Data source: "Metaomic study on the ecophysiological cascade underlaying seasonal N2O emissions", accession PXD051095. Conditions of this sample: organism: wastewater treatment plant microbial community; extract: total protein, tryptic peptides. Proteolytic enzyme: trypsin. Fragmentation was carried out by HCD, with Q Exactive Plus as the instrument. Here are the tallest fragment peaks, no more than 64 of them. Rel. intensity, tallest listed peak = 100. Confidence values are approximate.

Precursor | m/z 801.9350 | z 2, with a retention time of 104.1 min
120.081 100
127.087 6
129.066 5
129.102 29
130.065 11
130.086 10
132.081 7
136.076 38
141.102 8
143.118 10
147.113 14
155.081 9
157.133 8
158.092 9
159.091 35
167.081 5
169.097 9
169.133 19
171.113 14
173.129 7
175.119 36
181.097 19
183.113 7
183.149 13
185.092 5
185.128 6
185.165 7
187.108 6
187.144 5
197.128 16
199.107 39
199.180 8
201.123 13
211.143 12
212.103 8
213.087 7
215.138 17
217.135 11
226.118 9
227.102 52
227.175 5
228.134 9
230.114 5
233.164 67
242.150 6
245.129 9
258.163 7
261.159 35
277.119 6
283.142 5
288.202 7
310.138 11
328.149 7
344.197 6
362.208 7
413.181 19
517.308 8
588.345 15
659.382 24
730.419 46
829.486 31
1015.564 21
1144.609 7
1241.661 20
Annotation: y1 +R at 175.119, y2 +L at 288.202, y4 +TQ at 517.308, y5 +A at 588.345, y6 +A at 659.382, y7 +A at 730.419, y8 +V at 829.486, y9 +W at 1015.564, y10 +E at 1144.609, y11 +P at 1241.661, b2 +FL at 261.159, b3 +T at 362.208, y1-NH3 at 158.092, b3-H2O at 344.197, a2 at 233.164, int(VA-CO) at 143.118, int(VA) at 171.113, int(TP-H2O) at 181.097, int(LT-CO) at 187.144, int(LT-H2O) at 197.128, int(TP) at 199.107, int(TQ-H2O) at 212.103, int(LT) at 215.138, int(PE) at 227.102, int(TQ) at 230.114, int(QL) at 242.150, int(TPE-H2O) at 310.138, int(TPE) at 328.149, int(PEW) at 413.181, imm F at 120.081, imm W at 159.091
Proposed sequence: FLTPEWVAAATQLR
Conf.: 99%
Elemental formula: C75H115N19O20 | Error: -0.7 ppm | Explained intensity: 68% | Backbone bonds with an ion: 11 of 13 | Source protein: SCP2 domain-containing protein (BN381_10089, R4YVQ5) | Observed mass: 1601.855 Da